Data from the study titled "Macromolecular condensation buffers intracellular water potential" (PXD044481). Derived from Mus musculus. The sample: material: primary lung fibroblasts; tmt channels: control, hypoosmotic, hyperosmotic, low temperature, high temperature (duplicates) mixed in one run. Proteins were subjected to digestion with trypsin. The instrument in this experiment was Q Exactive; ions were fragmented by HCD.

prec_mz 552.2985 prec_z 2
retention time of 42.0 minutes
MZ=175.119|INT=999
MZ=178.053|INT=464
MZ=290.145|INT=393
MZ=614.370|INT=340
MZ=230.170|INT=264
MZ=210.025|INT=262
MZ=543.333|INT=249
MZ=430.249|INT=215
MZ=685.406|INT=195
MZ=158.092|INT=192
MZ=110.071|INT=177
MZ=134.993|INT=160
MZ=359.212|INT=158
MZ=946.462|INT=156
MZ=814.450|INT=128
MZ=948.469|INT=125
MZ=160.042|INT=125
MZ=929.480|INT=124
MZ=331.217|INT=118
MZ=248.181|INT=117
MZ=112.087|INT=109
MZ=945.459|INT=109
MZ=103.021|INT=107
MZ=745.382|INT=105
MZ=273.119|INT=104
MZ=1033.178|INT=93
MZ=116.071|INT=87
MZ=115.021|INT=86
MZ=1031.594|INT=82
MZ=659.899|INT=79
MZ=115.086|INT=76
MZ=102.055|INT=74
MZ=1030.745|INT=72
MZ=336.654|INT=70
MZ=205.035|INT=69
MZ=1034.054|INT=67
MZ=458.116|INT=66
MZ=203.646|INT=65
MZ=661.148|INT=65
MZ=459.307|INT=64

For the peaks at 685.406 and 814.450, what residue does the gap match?
Here the gap is 129.044, a match for glutamate (E) with its residue mass of 129.043.

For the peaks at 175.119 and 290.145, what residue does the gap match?
The distance between the peaks is 115.026, which fits the residue mass of aspartate (D), 115.027.

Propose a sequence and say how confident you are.
(tmt)-EALAAEDR
Certainty: 99%

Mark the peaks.
102.055 is E immonium; 112.087 is R-NH3 immonium; 158.092 is y1-NH3; 175.119 is y1; 230.170 is cleaved tag; 273.119 is y2-NH3; 290.145 is y2; 331.217 is a1; 359.212 is b1; 430.249 is b2; 543.333 is b3; 614.370 is b4; 685.406 is b5; 745.382 is y7; 814.450 is b6; 929.480 is b7

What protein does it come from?
Thyroid hormone receptor interactor 11 (Trip11, B2RY51), residues 1595 to 1602.